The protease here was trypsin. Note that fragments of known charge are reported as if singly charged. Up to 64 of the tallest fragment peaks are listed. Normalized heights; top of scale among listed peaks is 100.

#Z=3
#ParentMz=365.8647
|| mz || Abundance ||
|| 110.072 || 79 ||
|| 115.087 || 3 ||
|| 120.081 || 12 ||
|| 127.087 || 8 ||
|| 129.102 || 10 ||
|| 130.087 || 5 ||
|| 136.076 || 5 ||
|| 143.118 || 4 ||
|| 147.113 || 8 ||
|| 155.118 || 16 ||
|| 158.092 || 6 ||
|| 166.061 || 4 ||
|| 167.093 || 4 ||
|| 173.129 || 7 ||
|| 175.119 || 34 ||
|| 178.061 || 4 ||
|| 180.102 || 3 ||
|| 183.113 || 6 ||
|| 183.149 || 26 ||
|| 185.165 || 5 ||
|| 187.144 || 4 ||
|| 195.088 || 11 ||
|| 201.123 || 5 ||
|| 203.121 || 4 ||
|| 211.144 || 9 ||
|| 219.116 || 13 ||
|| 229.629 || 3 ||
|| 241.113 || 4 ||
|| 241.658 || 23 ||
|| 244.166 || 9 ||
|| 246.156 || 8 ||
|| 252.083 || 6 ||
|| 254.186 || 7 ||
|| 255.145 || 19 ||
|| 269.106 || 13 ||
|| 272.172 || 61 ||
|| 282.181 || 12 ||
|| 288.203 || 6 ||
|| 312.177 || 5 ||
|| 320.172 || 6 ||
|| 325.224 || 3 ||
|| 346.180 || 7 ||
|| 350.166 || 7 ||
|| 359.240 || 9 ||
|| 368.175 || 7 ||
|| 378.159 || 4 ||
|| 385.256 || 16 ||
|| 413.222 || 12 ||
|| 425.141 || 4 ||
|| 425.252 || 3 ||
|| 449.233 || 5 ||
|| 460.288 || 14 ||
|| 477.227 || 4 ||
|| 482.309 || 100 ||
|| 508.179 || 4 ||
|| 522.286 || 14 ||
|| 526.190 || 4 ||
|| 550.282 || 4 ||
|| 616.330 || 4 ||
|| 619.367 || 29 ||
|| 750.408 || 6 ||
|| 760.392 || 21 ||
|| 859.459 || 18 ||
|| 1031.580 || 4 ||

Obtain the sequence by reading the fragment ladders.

The precursor is at m/z 365.8647, its charge is 3+, and its neutral mass is 1094.572 Da.

Starting from water plus a proton (19.018), the y series reads from the C-terminus:
y1 175.119: +156.101 = R
y2 272.172: +97.053 = P
y3 385.256: +113.084 = L/I
y4 482.309: +97.053 = P
y5 619.367: +137.058 = H
y6 750.408: +131.041 = M
MH+ exceeds the last y ion by 345.17, corresponding to a gap, not read here

Reading, N- to C-terminus: {345.17}MHPLPR (unresolved stretches are given as masses). Leu and Ile weigh the same, so both are written L.

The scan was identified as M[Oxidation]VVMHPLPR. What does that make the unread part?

- M[Oxidation]VV: calculated 345.172, observed 345.17
Peptide mass: 1094.573 Da (calculated).

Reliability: 0.98
Fragment assignments: 110.072 imm. H | 158.092 y1-17 | 175.119 y1 | 183.113 b2-64 | 183.149 internal PL-28 | 211.144 internal PL | 219.116 a2 | 241.113 internal MH-28 | 241.658 y4(2+) | 255.145 y2-17 | 269.106 internal MH | 272.172 y2 | 282.181 b3-64 | 346.180 b3 | 368.175 internal VMH | 385.256 y3 | 413.222 b4-64 | 482.309 y4 | 550.282 b5-64 | 619.367 y5 | 750.408 y6